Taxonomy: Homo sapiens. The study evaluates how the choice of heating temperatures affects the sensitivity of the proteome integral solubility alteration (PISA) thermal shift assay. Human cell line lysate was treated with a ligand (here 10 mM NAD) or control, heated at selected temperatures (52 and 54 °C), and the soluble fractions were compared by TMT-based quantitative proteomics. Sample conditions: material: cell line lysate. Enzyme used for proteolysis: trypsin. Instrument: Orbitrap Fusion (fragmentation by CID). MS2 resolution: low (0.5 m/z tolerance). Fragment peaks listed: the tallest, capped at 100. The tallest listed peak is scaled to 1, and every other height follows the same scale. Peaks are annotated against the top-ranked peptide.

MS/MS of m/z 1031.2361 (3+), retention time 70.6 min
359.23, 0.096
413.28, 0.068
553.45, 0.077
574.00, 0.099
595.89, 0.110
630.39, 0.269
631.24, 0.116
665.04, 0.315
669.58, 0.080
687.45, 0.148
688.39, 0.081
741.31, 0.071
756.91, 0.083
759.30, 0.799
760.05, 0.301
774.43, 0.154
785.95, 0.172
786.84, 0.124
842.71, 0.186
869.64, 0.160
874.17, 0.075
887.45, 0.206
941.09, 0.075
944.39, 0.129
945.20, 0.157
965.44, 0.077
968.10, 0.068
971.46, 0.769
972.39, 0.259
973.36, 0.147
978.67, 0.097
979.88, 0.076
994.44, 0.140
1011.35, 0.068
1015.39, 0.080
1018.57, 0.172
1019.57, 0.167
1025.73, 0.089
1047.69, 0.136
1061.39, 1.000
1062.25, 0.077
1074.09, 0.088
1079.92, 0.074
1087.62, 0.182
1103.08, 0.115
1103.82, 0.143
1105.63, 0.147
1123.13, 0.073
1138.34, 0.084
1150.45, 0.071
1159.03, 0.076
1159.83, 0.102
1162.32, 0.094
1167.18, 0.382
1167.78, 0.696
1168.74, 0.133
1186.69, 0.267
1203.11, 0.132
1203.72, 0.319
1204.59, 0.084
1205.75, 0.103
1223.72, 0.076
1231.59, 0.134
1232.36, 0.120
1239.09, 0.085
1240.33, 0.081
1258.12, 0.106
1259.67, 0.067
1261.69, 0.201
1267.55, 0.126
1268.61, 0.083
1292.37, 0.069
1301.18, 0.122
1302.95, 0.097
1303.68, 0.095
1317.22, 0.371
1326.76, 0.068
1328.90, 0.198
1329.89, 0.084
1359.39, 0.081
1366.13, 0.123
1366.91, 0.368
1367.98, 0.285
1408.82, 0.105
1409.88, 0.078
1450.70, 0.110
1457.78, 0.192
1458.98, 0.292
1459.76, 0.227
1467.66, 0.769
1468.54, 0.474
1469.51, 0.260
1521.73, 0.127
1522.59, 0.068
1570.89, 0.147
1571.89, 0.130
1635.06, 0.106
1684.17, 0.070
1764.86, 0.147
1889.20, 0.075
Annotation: 630.39 -> y5, 759.30 -> y6, 971.46 -> y8, 665.04 -> y9++, 1457.78 -> y10, 1570.89 -> y11, 785.95 -> y11++, 842.71 -> y12++, 944.39 -> y14++, 994.44 -> y15++, 1103.08 -> y17++, 1159.83 -> y18++, 1203.11 -> y19++, 1259.67 -> y20++, 1303.68 -> y21++, 359.23 -> b1, 687.45 -> b4, 774.43 -> b5, 887.45 -> b6, 1018.57 -> b7, 1105.63 -> b8, 553.45 -> b8++, 1261.69 -> b10, 1408.82 -> b11, 1521.73 -> b12, 1061.39 -> b15++, 1167.18 -> b17++, 1231.59 -> b18++, 1366.13 -> b21++, 741.31 -> y6-H2O, 1087.62 -> b8-H2O, 1186.69 -> b9-H2O, 1258.12 -> b19-H2O++, 631.24 -> y5 iso1, 688.39 -> b4 iso1, 972.39 -> y8 iso1, 1409.88 -> b11 iso1, 1522.59 -> b12 iso1, 1571.89 -> y11 iso1
Possible identities: {"[TMT6plex]-EQSISLMSVGFLLEK[TMT6plex]PDEAVVWR": "very strong, 99%"}
PTMs: a TMT 6/10/11-plex tag on the N-terminus and a TMT 6/10/11-plex tag on K15
Formula: C135[13C]8H229N31[15N]2O40S
Calculated mass: 3090.6829 Da
Cleavages seen: 18 of 22
Source protein: Cytosolic Fe-S cluster assembly factor NUBP2 (NUBP2, Q9Y5Y2)
Species: Homo sapiens
Precursor neutral mass: 3090.686 Da
Order not shown by the fragments: P16-D17, A19-V21, W22-R23